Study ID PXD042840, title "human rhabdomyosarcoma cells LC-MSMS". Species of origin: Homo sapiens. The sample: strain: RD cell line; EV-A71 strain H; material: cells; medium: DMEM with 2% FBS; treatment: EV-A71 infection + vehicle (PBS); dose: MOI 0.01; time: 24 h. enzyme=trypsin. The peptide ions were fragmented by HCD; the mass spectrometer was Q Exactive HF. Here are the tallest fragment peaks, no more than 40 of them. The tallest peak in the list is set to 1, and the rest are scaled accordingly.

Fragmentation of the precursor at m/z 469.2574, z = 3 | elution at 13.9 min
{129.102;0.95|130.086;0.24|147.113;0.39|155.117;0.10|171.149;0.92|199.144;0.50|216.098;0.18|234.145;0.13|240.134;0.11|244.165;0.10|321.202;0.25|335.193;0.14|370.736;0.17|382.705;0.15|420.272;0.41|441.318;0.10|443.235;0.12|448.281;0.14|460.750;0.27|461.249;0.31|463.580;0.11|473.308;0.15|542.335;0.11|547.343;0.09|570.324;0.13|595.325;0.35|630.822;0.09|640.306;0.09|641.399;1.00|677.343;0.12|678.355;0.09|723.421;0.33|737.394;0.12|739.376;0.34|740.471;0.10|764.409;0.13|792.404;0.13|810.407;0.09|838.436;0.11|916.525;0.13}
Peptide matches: {"KQKTEDEVLTSK": "90%"}
Calculated monoisotopic mass: 1404.7460 Da; Precursor mass error: +3.1 ppm; Share of listed intensity explained: 25%; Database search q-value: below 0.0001; Protein match: Telomerase RNA component interacting RNase (TRIR, Q9BQ61); Position in protein: 135-146; Species: Homo sapiens; Residues the ladder does not order: K1-E7
What each peak is: y1-H2O (129.102); y1-NH3 (130.086); y1 (147.113); y2 (234.145); b2-NH3 (240.134); y3 (335.193); y4 (448.281); precursor-NH3+++ (463.580); y5 (547.343); y11-NH3++ (630.822)